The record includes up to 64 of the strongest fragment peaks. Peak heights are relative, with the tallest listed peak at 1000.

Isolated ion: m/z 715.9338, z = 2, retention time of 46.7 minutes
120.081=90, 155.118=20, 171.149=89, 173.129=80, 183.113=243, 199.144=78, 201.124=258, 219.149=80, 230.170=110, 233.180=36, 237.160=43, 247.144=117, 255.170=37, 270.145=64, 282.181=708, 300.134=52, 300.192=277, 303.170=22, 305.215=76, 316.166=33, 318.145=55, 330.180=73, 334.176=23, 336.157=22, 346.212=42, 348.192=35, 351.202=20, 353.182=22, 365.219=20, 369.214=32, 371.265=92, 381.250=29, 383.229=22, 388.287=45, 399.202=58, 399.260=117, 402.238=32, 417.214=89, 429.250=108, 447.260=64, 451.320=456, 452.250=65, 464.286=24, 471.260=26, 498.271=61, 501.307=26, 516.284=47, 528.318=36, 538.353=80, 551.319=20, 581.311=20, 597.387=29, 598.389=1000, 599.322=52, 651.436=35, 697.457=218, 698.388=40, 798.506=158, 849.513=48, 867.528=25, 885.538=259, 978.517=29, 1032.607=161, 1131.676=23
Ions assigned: 120.081 = immonium F; 171.149 = internal VV-CO; 173.129 = a2; 183.113 = b2-H2O; 199.144 = internal VV; 201.124 = b2; 219.149 = internal VF-CO; 247.144 = internal VF; 282.181 = b3-H2O; 300.192 = b3; 305.215 = cleaved tag; 316.166 = internal VFS-H2O; 318.145 = internal FST-H2O; 330.180 = internal TVF-H2O; 334.176 = internal VFS; 336.157 = internal FST; 346.212 = internal VVF; 348.192 = internal TVF; 371.265 = a4; 381.250 = b4-H2O; 399.260 = b4; 447.260 = internal TVVF; 451.320 = y1; 528.318 = b5-H2O; 598.389 = y2; 697.457 = y3; 798.506 = y4; 867.528 = y5-H2O; 885.538 = y5; 1032.607 = y6; 1131.676 = y7
Plausible peptides:
* VTVVFSTVFK[+304.2071] [0.99]
PTMs: a TMTpro tag on K10 | Elemental formula: C63[13C]7H112N12[15N]2O17 | Theoretical neutral mass: 1429.8505 Da | Mass error: +1.7 ppm | Backbone bonds with an ion: 8 of 9 | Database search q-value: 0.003 | Protein match: Actin-related protein 2/3 complex subunit 2 (ARPC2, O15144) | Organism: Homo sapiens | Observed mass: 1429.853 Da

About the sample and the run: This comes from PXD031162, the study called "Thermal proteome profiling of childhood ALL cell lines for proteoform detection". The biological material was derived from Homo sapiens. The sample: material: cells; health: childhood B cell precursor acute lymphoblastic leukemia; extract: soluble protein after heat treatment; fraction: 56. Protein cleavage by trypsin. Instrument: Q Exactive HF (fragmentation by HCD).